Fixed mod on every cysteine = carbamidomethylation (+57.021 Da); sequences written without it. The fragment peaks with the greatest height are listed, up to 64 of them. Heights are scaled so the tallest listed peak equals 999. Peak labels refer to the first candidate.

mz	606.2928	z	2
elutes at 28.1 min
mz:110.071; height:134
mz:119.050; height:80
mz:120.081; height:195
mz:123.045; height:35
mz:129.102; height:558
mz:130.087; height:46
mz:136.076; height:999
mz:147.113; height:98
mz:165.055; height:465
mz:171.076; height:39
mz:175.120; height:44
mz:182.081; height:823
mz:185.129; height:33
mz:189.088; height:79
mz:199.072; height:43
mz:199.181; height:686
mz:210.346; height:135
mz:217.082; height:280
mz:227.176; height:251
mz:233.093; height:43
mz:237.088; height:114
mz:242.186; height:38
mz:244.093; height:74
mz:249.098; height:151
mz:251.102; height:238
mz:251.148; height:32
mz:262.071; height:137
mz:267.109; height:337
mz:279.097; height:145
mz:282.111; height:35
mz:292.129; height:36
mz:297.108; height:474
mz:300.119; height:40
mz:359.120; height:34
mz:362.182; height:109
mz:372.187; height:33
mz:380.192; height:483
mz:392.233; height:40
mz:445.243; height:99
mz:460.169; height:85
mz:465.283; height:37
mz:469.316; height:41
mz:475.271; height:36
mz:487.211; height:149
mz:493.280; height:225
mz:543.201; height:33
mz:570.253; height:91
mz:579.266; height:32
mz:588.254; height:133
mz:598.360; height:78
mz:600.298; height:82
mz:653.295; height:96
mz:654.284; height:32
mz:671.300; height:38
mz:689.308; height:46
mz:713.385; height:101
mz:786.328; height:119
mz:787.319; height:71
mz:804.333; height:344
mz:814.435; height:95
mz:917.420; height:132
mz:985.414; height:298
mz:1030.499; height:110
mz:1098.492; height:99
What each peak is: 182.081 [y1 +Y], 297.108 [y2 +D], 985.414 [y8], 1098.492 [y9 +L], 227.176 [b2 +IL], 469.316 [b4 +KN], 598.360 [b5 +E], 713.385 [b6 +D], 814.435 [b7 +T], 1030.499 [b9 +TD], 279.097 [y2-H2O], 199.181 [a2], 189.088 [int. DT-CO], 199.072 [int. DT-H2O], 217.082 [int. DT], 242.186 [int. LK], 244.093 [int. NE], 359.120 [int. NED], 372.187 [int. KNE], 460.169 [int. NEDT], 136.076 [Y immonium]
Likeliest peptide: ILKNEDTTDY [99%]
Chemical formula: C52H82N12O21; Calculated monoisotopic mass: 1210.5717 Da; Precursor error: -0.6 ppm; Cleavages seen: 8 of 9; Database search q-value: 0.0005; Source protein: Deoxyribose-phosphate aldolase (deoC, Q18C22); Protein positions: 210-219; Measured neutral mass: 1210.571 Da; Order taken from the database: K3-N4

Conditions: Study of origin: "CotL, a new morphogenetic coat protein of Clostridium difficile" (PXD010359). The material is from Clostridioides difficile 630. The sample: strain: 630; material: spores; extract: total spore proteins, urea 8 M. The protease used was trypsin. Data were collected with HCD fragmentation on Q Exactive HF.